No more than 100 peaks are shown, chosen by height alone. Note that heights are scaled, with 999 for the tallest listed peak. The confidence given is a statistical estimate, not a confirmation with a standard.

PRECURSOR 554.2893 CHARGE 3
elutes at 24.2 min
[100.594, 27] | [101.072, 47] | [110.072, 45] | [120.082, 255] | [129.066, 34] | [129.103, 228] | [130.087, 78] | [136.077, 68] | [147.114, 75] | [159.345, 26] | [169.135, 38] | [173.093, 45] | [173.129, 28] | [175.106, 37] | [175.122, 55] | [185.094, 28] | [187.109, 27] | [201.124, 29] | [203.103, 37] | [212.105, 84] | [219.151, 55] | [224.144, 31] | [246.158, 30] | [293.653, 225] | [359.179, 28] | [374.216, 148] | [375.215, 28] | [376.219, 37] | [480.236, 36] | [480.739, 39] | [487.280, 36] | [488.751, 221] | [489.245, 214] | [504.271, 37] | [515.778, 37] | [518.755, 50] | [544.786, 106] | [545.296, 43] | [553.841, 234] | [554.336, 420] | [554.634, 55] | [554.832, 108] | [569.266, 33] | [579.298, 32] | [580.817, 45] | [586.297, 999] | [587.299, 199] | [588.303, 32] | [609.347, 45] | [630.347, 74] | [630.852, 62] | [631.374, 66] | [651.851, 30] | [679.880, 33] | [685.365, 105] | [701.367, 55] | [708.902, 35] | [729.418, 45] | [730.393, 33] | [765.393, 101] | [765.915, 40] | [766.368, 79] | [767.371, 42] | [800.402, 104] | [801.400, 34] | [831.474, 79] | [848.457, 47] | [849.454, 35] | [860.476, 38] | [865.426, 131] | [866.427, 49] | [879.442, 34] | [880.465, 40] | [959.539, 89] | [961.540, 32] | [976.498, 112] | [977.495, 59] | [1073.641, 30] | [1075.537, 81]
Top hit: PNFKVFQDVPDQAR
How sure: 99%
Elemental formula: C75H113N21O22; Mass error: +5.5 ppm; Share of listed intensity explained: 48%; Backbone bonds with an ion: 10 of 13; Source protein: DUF6385 domain-containing protein (DEACI_0546, A0A8S0WM21); Protein positions: 2-15; Organism: Acididesulfobacillus acetoxydans; Precursor neutral mass: 1659.846 Da; Stretches of unproven order: P1-N2, K4-V5, F6-Q7
Peak labels: [(101.07, "Imm-Q"), (120.08, "Imm-F"), (175.12, "y1"), (212.11, "b2"), (246.16, "y2"), (293.65, "y5^2"), (359.18, "b3"), (374.22, "y3"), (480.24, "b8-NH3^2"), (480.74, "b8-NH3^2 isotope"), (488.75, "b8^2"), (489.25, "y4"), (569.27, "y5-NH3"), (579.30, "y10-NH3^2"), (586.30, "y5"), (587.30, "y5 isotope"), (588.30, "y5 2nd isotope"), (651.85, "y11^2"), (685.37, "y6"), (800.40, "y7"), (801.40, "y7 isotope"), (976.50, "b8"), (977.50, "b8 isotope"), (1075.54, "y9")]

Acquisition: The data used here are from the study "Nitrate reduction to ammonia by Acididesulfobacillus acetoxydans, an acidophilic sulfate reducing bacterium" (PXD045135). Origin (species): Acididesulfobacillus acetoxydans. Recorded for this sample: strain: DSM 29876; material: cells; medium: anoxic basal medium with glycerol and yeast extract; time: mid-exponential phase; treatment: sulfate as electron acceptor (20 mM sulfate). The peptides come from proteins digested with trypsin. Instrument used: Orbitrap Exploris 480. Fragmentation used: HCD.